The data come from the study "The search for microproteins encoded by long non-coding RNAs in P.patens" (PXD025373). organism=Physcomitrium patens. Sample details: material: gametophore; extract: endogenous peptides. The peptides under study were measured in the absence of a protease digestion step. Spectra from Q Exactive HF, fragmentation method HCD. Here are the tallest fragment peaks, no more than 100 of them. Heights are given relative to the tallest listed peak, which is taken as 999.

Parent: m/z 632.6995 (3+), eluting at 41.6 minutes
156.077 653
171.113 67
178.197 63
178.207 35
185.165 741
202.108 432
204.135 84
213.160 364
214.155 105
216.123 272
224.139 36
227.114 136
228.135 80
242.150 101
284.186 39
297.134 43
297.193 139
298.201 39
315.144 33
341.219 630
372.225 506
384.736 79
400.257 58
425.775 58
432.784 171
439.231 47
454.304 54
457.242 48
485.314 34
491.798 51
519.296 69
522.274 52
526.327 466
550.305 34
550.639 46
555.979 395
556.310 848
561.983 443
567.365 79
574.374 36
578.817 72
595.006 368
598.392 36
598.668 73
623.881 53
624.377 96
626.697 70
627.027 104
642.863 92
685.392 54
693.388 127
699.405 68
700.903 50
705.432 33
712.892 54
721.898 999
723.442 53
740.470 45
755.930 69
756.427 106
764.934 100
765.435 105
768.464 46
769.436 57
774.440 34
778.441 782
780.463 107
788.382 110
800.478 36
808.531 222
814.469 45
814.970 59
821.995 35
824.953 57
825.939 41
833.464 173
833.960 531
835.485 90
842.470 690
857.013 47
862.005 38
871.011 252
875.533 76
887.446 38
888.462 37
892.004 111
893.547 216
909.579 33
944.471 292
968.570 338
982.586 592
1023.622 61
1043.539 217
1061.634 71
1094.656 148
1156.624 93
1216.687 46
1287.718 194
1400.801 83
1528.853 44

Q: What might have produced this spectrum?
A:
#1 LVQIGTKIVGVGRNYAAH (prob. 99%)

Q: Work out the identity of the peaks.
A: {"156.077": "y1", "171.113": "internal IG", "185.165": "a2", "213.160": "b2", "214.155": "internal QI-CO", "227.114": "y2", "228.135": "internal VQ", "242.150": "internal QI", "341.219": "b3", "400.257": "internal IGTK", "454.304": "b4", "519.296": "y15^3+", "522.274": "y10^2+", "561.983": "y16^3+", "578.817": "y11^2+", "595.006": "y17^3+", "626.697": "p-H2O^3+", "627.027": "p-NH3^3+", "642.863": "y12^2+", "693.388": "y13^2+", "712.892": "y14-H2O^2+", "721.898": "y14^2+", "723.442": "b7-NH3", "740.470": "b7", "769.436": "y15-H2O^2+", "778.441": "y15^2+", "788.382": "y7", "833.464": "y16-H2O^2+", "833.960": "y16-NH3^2+", "835.485": "b16^2+", "842.470": "y16^2+", "862.005": "b17-H2O^2+", "871.011": "b17^2+", "887.446": "y8", "892.004": "y17^2+", "944.471": "y9", "1043.539": "y10", "1156.624": "y11"}